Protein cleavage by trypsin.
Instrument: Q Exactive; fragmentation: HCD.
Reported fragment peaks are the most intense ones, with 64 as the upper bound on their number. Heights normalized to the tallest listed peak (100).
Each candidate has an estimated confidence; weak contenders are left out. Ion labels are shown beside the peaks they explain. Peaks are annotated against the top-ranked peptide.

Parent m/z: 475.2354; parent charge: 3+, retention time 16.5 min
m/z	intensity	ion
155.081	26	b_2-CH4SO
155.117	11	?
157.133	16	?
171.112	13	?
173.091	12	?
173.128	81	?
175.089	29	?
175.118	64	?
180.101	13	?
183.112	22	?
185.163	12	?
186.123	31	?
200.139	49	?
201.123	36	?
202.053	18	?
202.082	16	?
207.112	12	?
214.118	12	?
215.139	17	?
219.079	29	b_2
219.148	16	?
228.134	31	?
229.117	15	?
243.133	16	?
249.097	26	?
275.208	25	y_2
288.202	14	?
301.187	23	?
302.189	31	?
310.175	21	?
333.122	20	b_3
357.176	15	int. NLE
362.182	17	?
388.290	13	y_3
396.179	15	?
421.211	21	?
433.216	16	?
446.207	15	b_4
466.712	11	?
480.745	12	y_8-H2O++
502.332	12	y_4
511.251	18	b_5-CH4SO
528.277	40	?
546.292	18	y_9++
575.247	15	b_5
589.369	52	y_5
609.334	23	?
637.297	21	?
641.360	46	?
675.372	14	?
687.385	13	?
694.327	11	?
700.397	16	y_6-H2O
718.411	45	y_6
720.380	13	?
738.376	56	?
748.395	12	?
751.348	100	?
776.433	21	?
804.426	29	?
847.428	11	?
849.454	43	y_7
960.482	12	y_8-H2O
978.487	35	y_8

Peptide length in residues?
Residue count: 12.

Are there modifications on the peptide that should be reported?
Yes, the peptide bears oxidation on M2.

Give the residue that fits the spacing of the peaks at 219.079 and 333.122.
The gap equals 114.043 and corresponds to asparagine (N), which has a residue mass of 114.043.

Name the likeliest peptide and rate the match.
AM[Oxidation]NLEMESNLKK - 99%

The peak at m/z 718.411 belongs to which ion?
The ion y_6 gives the peak at m/z 718.411; it corresponds to the last 6 residues (ESNLKK), charge 1+.